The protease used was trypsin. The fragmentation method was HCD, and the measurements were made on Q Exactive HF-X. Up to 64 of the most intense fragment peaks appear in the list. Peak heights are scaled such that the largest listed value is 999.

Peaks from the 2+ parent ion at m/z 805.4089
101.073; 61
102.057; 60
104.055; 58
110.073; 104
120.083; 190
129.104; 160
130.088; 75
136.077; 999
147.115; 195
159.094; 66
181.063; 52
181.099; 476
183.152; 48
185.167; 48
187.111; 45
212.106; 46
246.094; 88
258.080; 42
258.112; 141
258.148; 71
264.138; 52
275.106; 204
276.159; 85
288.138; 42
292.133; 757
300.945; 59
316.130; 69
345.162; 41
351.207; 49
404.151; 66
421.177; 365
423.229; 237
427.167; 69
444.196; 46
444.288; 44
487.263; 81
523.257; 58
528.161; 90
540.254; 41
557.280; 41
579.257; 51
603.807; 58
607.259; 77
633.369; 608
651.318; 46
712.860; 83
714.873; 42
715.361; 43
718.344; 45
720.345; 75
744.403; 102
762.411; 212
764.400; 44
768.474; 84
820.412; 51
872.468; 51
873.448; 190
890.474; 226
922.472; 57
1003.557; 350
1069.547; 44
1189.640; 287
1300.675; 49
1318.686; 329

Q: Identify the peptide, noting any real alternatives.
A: YQEWLQEPIFEK
Reliability: 99%

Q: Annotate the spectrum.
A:
101.073: Imm-Q
102.057: Imm-E
120.083: Imm-F
129.104: y1-H2O
130.088: y1-NH3
136.077: Imm-Y
147.115: y1
159.094: Imm-W
258.112: int(QE)
258.148: y2-H2O
264.138: a2
275.106: b2-NH3
276.159: y2
292.133: b2
404.151: b3-NH3
421.177: b3
423.229: y3
444.196: int(QEW)
487.263: int(EPIF)
557.280: int(QEWL)
607.259: b4
633.369: y5
714.873: y11-H2O 2+
715.361: y11-NH3 2+
720.345: b5
744.403: y6-H2O
762.411: y6
872.468: y7-H2O
873.448: y7-NH3
890.474: y7
1003.557: y8
1189.640: y9
1300.675: y10-H2O
1318.686: y10